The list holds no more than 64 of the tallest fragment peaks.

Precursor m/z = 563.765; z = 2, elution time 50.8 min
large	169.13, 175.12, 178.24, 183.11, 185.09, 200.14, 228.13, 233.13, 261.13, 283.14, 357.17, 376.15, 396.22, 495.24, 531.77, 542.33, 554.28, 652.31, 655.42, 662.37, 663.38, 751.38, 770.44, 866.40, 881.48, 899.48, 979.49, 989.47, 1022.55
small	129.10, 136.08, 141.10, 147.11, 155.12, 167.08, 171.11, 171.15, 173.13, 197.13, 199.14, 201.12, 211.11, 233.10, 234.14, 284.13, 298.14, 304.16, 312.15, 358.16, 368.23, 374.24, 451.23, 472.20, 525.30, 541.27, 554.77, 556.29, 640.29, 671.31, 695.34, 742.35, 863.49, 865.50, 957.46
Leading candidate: M[Oxidation]LDVSNFER
Estimated confidence: 99%
Formula: C47H75N13O17S
Bonds covered: 8 of 8
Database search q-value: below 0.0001
Precursor neutral mass: 1125.515 Da
Order not fixed by the main ion series: none
Labelled peaks: y7 866.40, a2 233.13, y5 652.31, y6 751.38, y4 2+ 283.14, b2 261.13, b3 376.15, y1 175.12, y8 979.49, precursor-CH4SO 2+ 531.77, b3-CH4SO 312.15, b2-CH4SO 197.13, y3 451.23, y2 304.16
Looks chimeric with: NLEDIPANIK, 2+, precursor 563.81. Ions: y1 147.11, b2 228.13, b4 472.20, y5 542.33, y6 655.42, y7 770.44, y8 899.48

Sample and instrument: Species sampled: Moorella thermoacetica ATCC 39073. Proteins extracted with 1% SDS and 8 M urea, sonicated, trypsin digested, C18 spin column cleanup; EASY-nano-LC 1200 coupled to Orbitrap Fusion Lumos, DDA, label-free. Sample details: strain: ATCC 39073. Protease for the digest: trypsin. For these measurements the instrument was Orbitrap Fusion Lumos and fragmentation was done by HCD.